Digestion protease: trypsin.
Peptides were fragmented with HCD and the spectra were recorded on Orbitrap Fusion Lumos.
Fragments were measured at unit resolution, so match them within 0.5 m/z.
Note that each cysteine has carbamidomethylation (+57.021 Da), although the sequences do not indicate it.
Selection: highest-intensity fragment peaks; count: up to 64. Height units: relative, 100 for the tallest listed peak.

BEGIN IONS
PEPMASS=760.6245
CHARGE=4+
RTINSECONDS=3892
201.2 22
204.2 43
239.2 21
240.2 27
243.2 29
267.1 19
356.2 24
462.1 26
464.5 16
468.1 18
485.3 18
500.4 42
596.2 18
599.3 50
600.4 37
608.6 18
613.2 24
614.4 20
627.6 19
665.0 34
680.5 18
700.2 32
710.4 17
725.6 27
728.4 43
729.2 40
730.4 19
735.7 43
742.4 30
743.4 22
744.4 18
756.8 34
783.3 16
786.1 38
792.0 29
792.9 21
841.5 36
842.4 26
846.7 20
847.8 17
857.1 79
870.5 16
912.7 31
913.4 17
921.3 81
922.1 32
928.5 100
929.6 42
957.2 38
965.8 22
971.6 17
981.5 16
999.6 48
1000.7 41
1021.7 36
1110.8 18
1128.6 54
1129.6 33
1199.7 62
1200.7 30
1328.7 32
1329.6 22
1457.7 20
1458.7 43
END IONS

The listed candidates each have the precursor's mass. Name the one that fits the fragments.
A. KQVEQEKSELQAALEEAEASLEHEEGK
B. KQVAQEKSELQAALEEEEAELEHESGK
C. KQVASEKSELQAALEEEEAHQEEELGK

Answer A: KQVEQEKSELQAALEEAEASLEHEEGK. The b and y ions that match come to 32 for A, 12 for B and 12 for C.

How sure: 99%
Identified fragments: {"204.2": "y2", "239.2": "b2-H2O", "240.2": "b2-NH3", "243.2": "b4++", "462.1": "y4", "485.3": "b4", "500.4": "y9++", "599.3": "y5", "700.2": "b12++", "710.4": "y6-H2O", "728.4": "y6", "735.7": "b13++", "742.4": "b6", "786.1": "y14++", "792.0": "b14++", "841.5": "y7", "857.1": "y16++", "870.5": "b7", "921.3": "b16++ or y17++", "928.5": "y8", "929.6": "y8 M+1", "971.6": "y26+++", "981.5": "y9-H2O", "999.6": "y9", "1128.6": "y10", "1129.6": "y10 M+1", "1199.7": "b10 or y11", "1328.7": "y12", "1329.6": "y12 M+1", "1457.7": "y13"}